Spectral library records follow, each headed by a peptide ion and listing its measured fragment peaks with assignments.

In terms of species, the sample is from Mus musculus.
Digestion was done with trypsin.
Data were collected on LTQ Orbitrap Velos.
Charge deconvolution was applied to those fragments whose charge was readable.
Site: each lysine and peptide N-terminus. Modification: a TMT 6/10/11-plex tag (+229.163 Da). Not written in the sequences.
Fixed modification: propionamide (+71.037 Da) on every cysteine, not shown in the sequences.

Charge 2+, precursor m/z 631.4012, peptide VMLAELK
[111.0442,13.7],
[119.7046,2.2],
[120.0809,11.1],
[133.0860,23.0],
[136.0757,11.0],
[155.0708,10.4],
[156.7028,2.3],
[159.0922,2.8],
[173.1491,6.9],
[175.1196,8.2],
[175.1579,3.1],
[176.1616,4.9],
[179.0330,2.5],
[186.1530,4.7],
[188.1598,7.9],
[199.1814,5.3],
[229.1650,4.2],
[230.1704,100.0] = cleaved tag,
[264.4370,2.5],
[273.6553,2.8],
[301.2440,30.4] = a1,
[329.2384,36.7] = b1,
[330.1897,2.4],
[367.2190,2.8],
[376.2756,29.9] = y1,
[398.4458,2.5],
[400.7415,7.0],
[432.2927,3.4],
[433.2933,5.0],
[457.2785,2.8],
[460.2793,36.3] = b2,
[489.3594,15.3] = y2,
[498.8987,2.4],
[545.3669,5.6] = a3,
[545.8589,3.3],
[573.3624,20.6] = b3,
[618.4030,10.7] = y3,
[644.3994,20.1] = b4,
[658.9825,3.0],
[687.4149,4.1],
[689.4396,21.3] = y4,
[773.4453,26.4] = b5,
[800.5618,2.8],
[802.5252,15.9] = y5,
[832.6781,2.4],
[886.5309,7.4] = b6,
[933.5673,20.8] = y6,
[1024.0378,2.9],
[1032.6416,5.9],
[1068.5120,2.7],
[1104.6730,68.8],
[1107.6837,13.6],
[1150.8923,2.5],
[1261.8003,61.2] = parent
ID confidence: high